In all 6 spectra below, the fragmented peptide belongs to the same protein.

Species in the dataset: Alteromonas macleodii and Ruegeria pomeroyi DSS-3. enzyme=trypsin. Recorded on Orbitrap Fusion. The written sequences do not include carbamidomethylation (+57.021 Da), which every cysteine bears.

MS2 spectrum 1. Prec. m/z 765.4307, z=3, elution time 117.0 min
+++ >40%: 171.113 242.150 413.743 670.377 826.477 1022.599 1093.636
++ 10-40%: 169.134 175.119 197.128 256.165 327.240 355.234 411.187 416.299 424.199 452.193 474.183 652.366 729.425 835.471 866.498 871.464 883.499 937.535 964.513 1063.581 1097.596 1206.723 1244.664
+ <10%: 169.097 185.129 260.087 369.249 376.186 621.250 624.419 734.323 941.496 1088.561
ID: VAALLSGDVDFIAPVPPTDLKR
Confidence in the match: confident, 99%
Other contenders: nothing close
Ion assignments: AP internal 169.10; PV-CO internal 169.13; b(2) 171.11; y(1) 175.12; AL internal 185.13; PV internal 197.13; b(3) 242.15; AAL internal 256.17; SGD internal 260.09; a(4) 327.24; b(4) 355.23; AALL internal 369.25; DFI internal 376.19; PPTD internal 411.19; y(7)(2+) 413.74; y(3) 416.30; PPTDLK internal 652.37; y(6) 729.43; b(10) 941.50; y(9) 1022.60; b(11) 1088.56; y(10) 1093.64; y(11) 1206.72

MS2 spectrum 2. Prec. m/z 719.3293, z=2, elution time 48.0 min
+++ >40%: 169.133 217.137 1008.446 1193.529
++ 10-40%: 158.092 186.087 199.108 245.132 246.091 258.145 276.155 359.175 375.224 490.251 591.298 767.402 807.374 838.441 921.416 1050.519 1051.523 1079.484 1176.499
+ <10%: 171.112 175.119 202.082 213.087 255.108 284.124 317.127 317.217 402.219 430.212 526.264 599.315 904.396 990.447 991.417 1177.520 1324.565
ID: LMNASNSETDVEK
Confidence in the match: confident, 99%
Other contenders: nothing close
Ion assignments: NA-CO internal 158.09; NA internal 186.09; SN internal 202.08; a(2) 217.14; b(2) 245.13; MN internal 246.09; y(2)-H2O 258.15; y(2) 276.16; MNA internal 317.13; b(3) 359.18; y(3) 375.22; a(4) 402.22; b(4) 430.21; y(4) 490.25; y(5) 591.30; y(7) 807.37; y(8)-NH3 904.40; y(8) 921.42; y(9)-NH3 991.42; y(9) 1008.45; y(10) 1079.48; y(11)-NH3 1176.50; y(11) 1193.53; y(12) 1324.57
Probably mixed in: ADPTPDAPAPTPER, charge 2, m/z 717.85; its peaks: y(1) 175.12; b(3) 284.12; y(5) 599.32; y(7) 767.40; y(8) 838.44; y(10) 1050.52

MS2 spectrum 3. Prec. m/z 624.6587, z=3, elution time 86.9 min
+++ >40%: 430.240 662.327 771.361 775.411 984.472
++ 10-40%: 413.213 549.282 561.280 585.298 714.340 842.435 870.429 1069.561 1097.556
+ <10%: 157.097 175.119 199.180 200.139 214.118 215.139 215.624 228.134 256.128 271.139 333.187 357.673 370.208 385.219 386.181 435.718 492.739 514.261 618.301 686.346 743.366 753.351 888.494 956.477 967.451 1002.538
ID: RVEEAEGVNLITMPGTR
Confidence in the match: confident, 99%
Other contenders: nothing close
Ion assignments: GV internal 157.10; y(1) 175.12; NL-CO internal 200.14; VN internal 214.12; IT internal 215.14; y(4)(2+) 215.62; NL internal 228.13; PGT internal 256.13; GVN internal 271.14; y(3) 333.19; b(6)(2+) 357.67; b(3) 385.22; b(7)(2+) 386.18; y(4)-NH3 413.21; y(4) 430.24; b(8)(2+) 435.72; b(9)(2+) 492.74; b(4) 514.26; b(10)(2+) 549.28; y(5) 561.28; b(5) 585.30; y(6) 662.33; a(6) 686.35; b(6) 714.34; a(7) 743.37; b(7)-H2O 753.35; b(7) 771.36; y(7) 775.41; a(8) 842.44; b(8) 870.43; y(8) 888.49; a(9) 956.48; b(9)-NH3 967.45; b(9) 984.47; y(9) 1002.54; a(10) 1069.56; b(10) 1097.56

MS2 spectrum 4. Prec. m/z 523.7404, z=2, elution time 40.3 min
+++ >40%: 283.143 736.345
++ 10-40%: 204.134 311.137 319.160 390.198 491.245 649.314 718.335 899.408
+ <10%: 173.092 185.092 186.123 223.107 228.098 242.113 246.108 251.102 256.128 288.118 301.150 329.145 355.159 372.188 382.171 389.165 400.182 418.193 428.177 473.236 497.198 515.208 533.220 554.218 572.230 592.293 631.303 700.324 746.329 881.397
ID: FYSGTTADGK
Confidence in the match: confident, 99%
Other contenders: nothing close
Ion assignments: TA internal 173.09; y(2)-H2O 186.12; y(2) 204.13; YS-CO internal 223.11; SGT-H2O internal 228.10; SGT internal 246.11; YS internal 251.10; a(2) 283.14; TAD internal 288.12; y(3)-H2O 301.15; b(2) 311.14; y(3) 319.16; y(4)-H2O 372.19; TTAD internal 389.17; y(4) 390.20; y(5)-H2O 473.24; y(5) 491.25; y(6) 592.29; y(7)-H2O 631.30; y(7) 649.31; y(8)-H2O 718.34; y(8) 736.35; y(9)-H2O 881.40; y(9) 899.41

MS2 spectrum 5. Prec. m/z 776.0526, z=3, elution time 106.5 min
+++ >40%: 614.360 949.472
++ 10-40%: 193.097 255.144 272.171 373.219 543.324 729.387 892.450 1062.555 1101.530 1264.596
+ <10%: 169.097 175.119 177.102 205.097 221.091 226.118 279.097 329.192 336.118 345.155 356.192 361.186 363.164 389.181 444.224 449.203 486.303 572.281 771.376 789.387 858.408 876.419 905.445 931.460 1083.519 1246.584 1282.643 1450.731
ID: GFGTVGAQASPAGYLGYDAGLTPR
Confidence in the match: confident, 99%
Other contenders: nothing close
Ion assignments: PA internal 169.10; y(1) 175.12; a(2) 177.10; GY-CO internal 193.10; b(2) 205.10; GY internal 221.09; PAG internal 226.12; y(2)-NH3 255.14; y(2) 272.17; YD internal 279.10; GYD internal 336.12; b(4)-H2O 345.16; y(3)-NH3 356.19; b(4) 363.16; y(3) 373.22; PAGY internal 389.18; b(5)-H2O 444.22; LGYD internal 449.20; y(4) 486.30; y(5) 543.32; b(7)-H2O 572.28; y(6) 614.36; y(7) 729.39; b(9)-H2O 771.38; b(9) 789.39; b(10)-H2O 858.41; b(10) 876.42; y(8) 892.45; y(9)-H2O 931.46; y(9) 949.47; y(10) 1062.56; b(13)-H2O 1083.52; b(13) 1101.53; b(14)-H2O 1246.58; b(14) 1264.60; y(12) 1282.64; y(14) 1450.73

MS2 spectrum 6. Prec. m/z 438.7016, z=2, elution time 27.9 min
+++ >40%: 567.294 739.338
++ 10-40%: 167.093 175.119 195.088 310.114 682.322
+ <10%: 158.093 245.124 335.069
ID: HGDSFASR
Confidence in the match: confident, 99%
Other contenders: nothing close
Ion assignments: y(1)-NH3 158.09; a(2) 167.09; y(1) 175.12; b(2) 195.09; y(2)-NH3 245.12; b(3) 310.11; y(5) 567.29; y(6) 682.32; y(7) 739.34

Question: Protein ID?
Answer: Oligopeptide/dipeptide ABC transporter, periplasmic substrate-binding protein (SPO3774, Q5LLZ1, Ruegeria pomeroyi).

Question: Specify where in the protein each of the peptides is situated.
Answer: FYSGTTADGK (162-171), HGDSFASR (179-186), VAALLSGDVDFIAPVPPTDLKR (237-258), RVEEAEGVNLITMPGTR (258-274), GFGTVGAQASPAGYLGYDAGLTPR (313-336), LMNASNSETDVEK (453-465).

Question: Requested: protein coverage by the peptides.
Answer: 93 out of 519 residues (18%).